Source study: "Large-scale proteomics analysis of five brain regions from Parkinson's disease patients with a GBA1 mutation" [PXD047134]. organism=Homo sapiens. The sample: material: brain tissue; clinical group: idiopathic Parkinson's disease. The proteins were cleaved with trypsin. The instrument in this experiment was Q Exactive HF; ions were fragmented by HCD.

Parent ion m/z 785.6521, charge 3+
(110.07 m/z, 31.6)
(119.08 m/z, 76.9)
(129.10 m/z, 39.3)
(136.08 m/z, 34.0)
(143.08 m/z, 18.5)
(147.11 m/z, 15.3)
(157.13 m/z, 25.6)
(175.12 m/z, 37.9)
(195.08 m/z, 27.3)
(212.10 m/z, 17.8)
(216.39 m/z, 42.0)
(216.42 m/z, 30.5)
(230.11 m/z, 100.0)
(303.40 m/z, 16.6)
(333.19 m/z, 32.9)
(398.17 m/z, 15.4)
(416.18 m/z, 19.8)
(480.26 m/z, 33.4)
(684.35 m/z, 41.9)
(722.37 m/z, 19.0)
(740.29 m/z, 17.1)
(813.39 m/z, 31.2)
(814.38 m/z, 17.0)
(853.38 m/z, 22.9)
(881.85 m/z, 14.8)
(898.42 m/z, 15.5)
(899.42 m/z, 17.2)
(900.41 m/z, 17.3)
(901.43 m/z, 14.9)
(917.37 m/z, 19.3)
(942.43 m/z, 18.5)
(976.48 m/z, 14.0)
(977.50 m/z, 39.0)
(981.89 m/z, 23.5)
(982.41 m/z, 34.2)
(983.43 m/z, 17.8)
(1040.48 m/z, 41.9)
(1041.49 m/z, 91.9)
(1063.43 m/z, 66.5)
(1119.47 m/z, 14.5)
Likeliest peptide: no peptide assigned
Measured neutral mass: 2353.934 Da